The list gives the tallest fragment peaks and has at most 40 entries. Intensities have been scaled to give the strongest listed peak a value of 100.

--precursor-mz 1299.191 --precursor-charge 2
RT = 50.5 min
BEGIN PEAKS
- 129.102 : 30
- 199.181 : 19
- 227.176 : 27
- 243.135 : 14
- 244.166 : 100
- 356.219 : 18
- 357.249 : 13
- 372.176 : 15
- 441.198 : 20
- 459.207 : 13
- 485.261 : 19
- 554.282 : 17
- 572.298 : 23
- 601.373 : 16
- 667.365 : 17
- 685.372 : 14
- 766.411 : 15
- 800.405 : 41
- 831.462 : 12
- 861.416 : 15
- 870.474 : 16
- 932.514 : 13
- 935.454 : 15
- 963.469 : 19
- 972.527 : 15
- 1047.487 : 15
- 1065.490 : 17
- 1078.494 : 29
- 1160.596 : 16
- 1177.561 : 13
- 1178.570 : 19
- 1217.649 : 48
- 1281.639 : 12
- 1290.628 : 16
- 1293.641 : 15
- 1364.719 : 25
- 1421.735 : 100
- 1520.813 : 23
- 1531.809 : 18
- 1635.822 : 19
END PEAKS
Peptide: ILKESLDYDVGFGDLTTELMIPK
P(correct): 0.90
Mods: none; Theoretical neutral mass: 2596.3346 Da; Explained intensity: 51%; Bonds covered: 11 of 22; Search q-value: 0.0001; Precursor neutral mass: 2596.367 Da
Peak labels: 244.166 = y2, 357.249 = y3, 601.373 = y5, 831.462 = y7, 932.514 = y8, 1217.649 = y11, 1364.719 = y12, 1421.735 = y13, 1520.813 = y14, 1635.822 = y15, 227.176 = b2, 129.102 = y1-H2O, 1177.561 = y21-NH3²⁺, 199.181 = a2, 243.135 = internal-EL

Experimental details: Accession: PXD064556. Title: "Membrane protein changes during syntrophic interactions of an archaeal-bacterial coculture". The study's record names Nitratidesulfovibrio vulgaris str. Hildenborough and Methanococcus maripaludis S2. Recorded for this sample: treatment: monoculture; material: whole cells; medium: CCMA medium, anaerobic, 37 °C; time: stationary phase. The digest was prepared with trypsin. The peptide ions were fragmented by HCD; the mass spectrometer was Orbitrap Exploris 480.